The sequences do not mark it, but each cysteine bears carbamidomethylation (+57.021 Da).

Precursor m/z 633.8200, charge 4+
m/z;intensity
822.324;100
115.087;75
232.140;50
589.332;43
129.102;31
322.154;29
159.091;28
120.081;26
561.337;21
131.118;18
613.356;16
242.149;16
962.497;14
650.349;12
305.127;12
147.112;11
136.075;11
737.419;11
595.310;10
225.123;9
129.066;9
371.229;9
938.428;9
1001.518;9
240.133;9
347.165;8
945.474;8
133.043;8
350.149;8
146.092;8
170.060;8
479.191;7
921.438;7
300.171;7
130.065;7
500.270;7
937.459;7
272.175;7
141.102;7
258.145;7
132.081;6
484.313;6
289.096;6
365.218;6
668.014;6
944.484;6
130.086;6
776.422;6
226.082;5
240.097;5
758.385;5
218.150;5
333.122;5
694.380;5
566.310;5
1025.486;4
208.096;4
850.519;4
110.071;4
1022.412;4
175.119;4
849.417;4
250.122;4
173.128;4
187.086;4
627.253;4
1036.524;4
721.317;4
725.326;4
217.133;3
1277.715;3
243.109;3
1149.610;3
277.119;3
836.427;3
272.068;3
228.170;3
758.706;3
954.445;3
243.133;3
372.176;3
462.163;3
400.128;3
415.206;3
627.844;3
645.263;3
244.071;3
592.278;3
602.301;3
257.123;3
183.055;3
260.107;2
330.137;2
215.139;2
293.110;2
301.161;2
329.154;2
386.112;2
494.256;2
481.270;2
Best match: LQQCPFEDHVKLVNEVTEFAK picked at isotope +1, 0.90
Monoisotopic mass: 2530.2526 Da | Matched intensity: 20% | Bonds covered: 12 of 20 | Protein's organism: Homo sapiens | Neutral mass: 2531.251 Da (M+1 peak) | Residues the ladder does not order: L1-Q2, Q3-C4, P5-V10, N14-E15
Peak assignments:
imm H	110.07
imm F	120.08
y1-H2O	129.10
y1-NH3	130.09
imm C(cam)	133.04
y1	147.11
y2	218.15
b2-NH3	225.12
b2	242.15
y3	365.22
y4	494.26
y10-H2O(2+)	566.31
y5	595.31
y17(3+)	668.01
y6	694.38
y8	937.46
y16-NH3(2+)	944.48
y17(2+)	1001.52
y9	1036.52
y10	1149.61
y11	1277.72

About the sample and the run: This one is from Homo sapiens. Sample details: material: urine; clinical group: healthy; extract: protein fraction (ultrafiltration retentate, digested); fraction: fraction 6; method: LC-MS/MS, Q Exactive. The data were collected using HCD fragmentation.